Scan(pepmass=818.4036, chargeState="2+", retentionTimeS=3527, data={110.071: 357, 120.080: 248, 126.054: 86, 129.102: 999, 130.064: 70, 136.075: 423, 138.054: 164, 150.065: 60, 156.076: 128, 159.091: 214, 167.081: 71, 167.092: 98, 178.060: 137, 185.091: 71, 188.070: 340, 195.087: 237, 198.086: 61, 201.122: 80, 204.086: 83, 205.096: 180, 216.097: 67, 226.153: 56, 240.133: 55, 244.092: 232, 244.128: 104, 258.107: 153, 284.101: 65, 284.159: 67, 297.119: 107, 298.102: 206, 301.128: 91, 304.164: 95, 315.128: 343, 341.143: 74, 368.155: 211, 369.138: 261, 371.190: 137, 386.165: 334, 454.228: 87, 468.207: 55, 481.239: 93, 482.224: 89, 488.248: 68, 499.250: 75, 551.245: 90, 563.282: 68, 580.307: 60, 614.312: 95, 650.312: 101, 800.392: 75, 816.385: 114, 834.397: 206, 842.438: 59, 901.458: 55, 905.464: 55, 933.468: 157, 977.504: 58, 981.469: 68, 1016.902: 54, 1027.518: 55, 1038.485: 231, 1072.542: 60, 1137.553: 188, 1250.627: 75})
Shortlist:
1) QDAAIVGYKDSPSVW (prob. 99%)
Modifications: none
Chemical formula: C74H110N18O24
Calculated monoisotopic mass: 1634.7940 Da
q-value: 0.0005
Protein: Profilin-1 (PFN1, P07737)
Protein's organism: Homo sapiens
Residues whose order the peaks leave open: Q1-D2, Y8-S11, P12-S13
Peak labels:
136.075	imm. Y
315.128	b3
386.165	b4
369.138	b4-NH3
244.092	b2
1038.485	y9
159.091	imm. W
368.155	b4-H2O
298.102	b3-NH3
1137.553	y10
205.096	y1
258.107	internal DAA
371.190	internal DAAI
297.119	b3-H2O
244.128	internal KD
304.164	y2
481.239	b5-H2O
482.224	b5-NH3
499.250	b5
1250.627	y11
800.392	b8-H2O
167.081	internal SP-H2O
185.091	internal SP
981.469	y8
488.248	y4
216.097	a2
284.159	internal PSV
580.307	b6-H2O

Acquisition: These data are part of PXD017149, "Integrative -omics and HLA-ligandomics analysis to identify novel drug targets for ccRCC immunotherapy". The sample originates from Homo sapiens. Sample conditions: material: tumor tissue; clinical group: clear cell renal cell carcinoma; extract: HLA class II peptides (Tü39 and L243 immunoprecipitation). Data were acquired on peptides that had not been treated with a protease. The spectra come from LTQ Orbitrap, and fragmentation was by HCD.